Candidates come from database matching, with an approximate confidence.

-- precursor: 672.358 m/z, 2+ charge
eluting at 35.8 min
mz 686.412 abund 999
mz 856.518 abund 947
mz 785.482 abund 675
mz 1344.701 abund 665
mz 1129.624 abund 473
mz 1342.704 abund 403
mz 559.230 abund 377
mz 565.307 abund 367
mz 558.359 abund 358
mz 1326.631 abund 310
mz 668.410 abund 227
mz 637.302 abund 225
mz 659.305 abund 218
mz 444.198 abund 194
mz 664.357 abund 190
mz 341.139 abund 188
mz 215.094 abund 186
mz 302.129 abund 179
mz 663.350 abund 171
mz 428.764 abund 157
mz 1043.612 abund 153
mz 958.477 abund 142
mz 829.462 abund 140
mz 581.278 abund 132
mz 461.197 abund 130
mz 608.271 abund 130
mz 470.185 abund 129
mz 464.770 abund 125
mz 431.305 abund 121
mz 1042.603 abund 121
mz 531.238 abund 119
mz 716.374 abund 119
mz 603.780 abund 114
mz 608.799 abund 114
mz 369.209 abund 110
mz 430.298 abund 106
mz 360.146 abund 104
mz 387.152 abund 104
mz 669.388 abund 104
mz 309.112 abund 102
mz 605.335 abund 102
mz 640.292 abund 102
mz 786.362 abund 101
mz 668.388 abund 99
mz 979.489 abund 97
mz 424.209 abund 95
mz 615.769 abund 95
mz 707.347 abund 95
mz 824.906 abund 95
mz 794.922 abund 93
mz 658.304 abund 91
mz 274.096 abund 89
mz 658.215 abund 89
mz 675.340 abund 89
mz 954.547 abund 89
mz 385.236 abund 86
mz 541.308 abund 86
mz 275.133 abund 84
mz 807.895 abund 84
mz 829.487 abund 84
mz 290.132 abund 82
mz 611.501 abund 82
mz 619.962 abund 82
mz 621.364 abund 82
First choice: DVSGEAVQQGLLK (high)
Modifications: none
Theoretical neutral mass: 1342.7092 Da
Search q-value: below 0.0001
Precursor neutral mass: 1342.701 Da
Order taken from the database: D1-V2, G4-E5, G10-K13
Peaks accounted for:
* 302.13 = b3
* 341.14 = b4-H2O
* 428.76 = y8 2+
* 430.30 = y4
* 470.19 = b5-H2O
* 531.24 = a6
* 558.36 = y5
* 559.23 = b6
* 565.31 = y11 2+
* 640.29 = b7-H2O
* 658.30 = b7
* 663.35 = precursor-H2O 2+
* 669.39 = y6-NH3
* 686.41 = y6
* 785.48 = y7
* 786.36 = b8
* 856.52 = y8
* 1042.60 = y10
* 1043.61 = y10 isotope
* 1129.62 = y11

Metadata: Enzyme used for proteolysis: trypsin.